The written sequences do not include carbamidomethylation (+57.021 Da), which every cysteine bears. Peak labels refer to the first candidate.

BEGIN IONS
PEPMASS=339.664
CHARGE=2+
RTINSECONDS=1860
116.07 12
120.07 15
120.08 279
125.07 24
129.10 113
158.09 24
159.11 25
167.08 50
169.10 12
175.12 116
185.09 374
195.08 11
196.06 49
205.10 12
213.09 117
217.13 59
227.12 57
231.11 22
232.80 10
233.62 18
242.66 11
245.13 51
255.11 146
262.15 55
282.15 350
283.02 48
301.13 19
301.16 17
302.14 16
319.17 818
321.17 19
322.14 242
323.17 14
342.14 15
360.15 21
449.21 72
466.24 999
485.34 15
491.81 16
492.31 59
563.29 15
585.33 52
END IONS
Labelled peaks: 175.12: y1 | 262.15: y2 | 319.17: y3 | 466.24: y4 | 233.62: y4²⁺ | 563.29: y5 | 282.15: y5²⁺ | 213.09: b2 | 360.15: b3 | 158.09: y1-NH3 | 245.13: y2-NH3 | 301.16: y3-H2O | 302.14: y3-NH3 | 449.21: y4-NH3 | 195.08: b2-H2O | 342.14: b3-H2O | 185.09: a2 | 205.10: internal FG | 120.08: immonium F
Proposed sequence: DPFGSR
Match probability: 98%
PTMs: none
Chemical formula: C29H43N9O10
Matched intensity: 76%
Protein match: Dipeptidyl peptidase 3 (DPP3, Q9NY33)
Protein's organism: Homo sapiens
Order not shown by the fragments: none

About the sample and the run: Biological source: Homo sapiens. Digestion: trypsin. Peptides were fragmented with HCD.